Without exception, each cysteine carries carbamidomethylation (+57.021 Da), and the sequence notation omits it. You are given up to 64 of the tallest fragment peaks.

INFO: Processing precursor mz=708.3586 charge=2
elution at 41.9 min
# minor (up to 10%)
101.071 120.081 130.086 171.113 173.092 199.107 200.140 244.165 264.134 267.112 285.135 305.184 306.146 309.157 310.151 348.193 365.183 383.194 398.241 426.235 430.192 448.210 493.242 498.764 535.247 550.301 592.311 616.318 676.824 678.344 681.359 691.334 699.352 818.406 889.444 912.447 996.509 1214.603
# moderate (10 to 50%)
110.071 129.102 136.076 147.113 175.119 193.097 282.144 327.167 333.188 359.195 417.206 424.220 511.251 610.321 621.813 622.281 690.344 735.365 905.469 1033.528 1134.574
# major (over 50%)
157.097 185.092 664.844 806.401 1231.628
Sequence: SPPTQVAISSDSAR, probability 0.99
Mods: none
Elemental formula: C58H98N18O23
Matched intensity: 74%
Bond coverage: 11 of 13
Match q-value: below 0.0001
Source protein: Coiled-coil domain-containing protein 9B (CCDC9B, Q6ZUT6)
Position in protein: 201-214
Precursor neutral mass: 1414.703 Da
Peak annotations:
mz,ion
175.119,y1
333.188,y3
535.247,y5
622.281,y6
735.365,y7
806.401,y8
905.469,y9
1033.528,y10
1134.574,y11
1231.628,y12
616.318,y12++
664.844,y13++
185.092,b2
282.144,b3
383.194,b4
511.251,b5
610.321,b6
681.359,b7
1214.603,y12-NH3
264.134,b3-H2O
365.183,b4-H2O
493.242,b5-H2O
592.311,b6-H2O
157.097,a2
699.352,precursor-H2O++
171.113,internal-VA
199.107,internal-PT
309.157,internal-PTQ-H2O
327.167,internal-PTQ
359.195,internal-AISS
424.220,internal-PPTQ
426.235,internal-PTQV
101.071,Q immonium

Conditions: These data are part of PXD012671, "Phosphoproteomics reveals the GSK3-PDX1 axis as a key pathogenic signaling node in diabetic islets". The study covers Homo sapiens and Mus musculus. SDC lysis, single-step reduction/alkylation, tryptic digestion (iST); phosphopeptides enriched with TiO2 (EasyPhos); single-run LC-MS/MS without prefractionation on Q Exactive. Recorded for this sample: material: pancreatic islets. Enzyme: trypsin. The mass spectrometer used was Q Exactive, with HCD as the fragmentation method.